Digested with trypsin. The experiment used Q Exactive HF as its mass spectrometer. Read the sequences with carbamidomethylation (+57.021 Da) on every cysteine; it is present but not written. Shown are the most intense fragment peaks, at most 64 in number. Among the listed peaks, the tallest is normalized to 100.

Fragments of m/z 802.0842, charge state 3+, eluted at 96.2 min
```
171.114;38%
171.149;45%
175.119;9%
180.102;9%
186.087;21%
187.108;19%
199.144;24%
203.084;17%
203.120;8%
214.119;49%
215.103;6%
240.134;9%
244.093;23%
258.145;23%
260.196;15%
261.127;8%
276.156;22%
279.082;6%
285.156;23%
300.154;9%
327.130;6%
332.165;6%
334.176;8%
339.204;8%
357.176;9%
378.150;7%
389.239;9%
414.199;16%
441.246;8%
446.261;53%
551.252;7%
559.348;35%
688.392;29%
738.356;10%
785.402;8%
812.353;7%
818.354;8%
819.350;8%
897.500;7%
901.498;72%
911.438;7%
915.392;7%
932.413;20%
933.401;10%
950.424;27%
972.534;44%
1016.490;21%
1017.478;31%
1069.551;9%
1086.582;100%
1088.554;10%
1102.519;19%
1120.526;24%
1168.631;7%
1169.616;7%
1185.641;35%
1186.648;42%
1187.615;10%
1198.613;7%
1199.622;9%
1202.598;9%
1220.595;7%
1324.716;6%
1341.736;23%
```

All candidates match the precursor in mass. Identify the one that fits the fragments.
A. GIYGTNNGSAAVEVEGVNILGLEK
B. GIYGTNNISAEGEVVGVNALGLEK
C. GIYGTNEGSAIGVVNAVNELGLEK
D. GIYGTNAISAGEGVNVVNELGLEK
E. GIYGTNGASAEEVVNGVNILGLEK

Choice C, GIYGTNEGSAIGVVNAVNELGLEK.

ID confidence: very high, 99%
Assignments: 1086.582 y10, 901.498 y8, 446.261 y4, 214.119 int. VN, 171.149 int. VV-CO, 972.534 y9, 1186.648 y11 iso1, 171.114 b2, 559.348 y5, 1185.641 y11, 688.392 y6, 950.424 b10, 1120.526 b12, 199.144 int. VV, 1341.736 y13, 285.156 int. VNA, 258.145 y2-H2O, 244.093 int. NE, 276.156 y2, 186.087 int. NA, 932.413 b10-H2O, 1102.519 b12-H2O, 414.199 int. AVNE, 933.401 b10-NH3, 389.239 y3, 1069.551 y10-NH3, 300.154 int. ELG, 357.176 int. NEL, 334.176 b3, 785.402 y7-NH3, 1168.631 y11-NH3, 1324.716 y13-NH3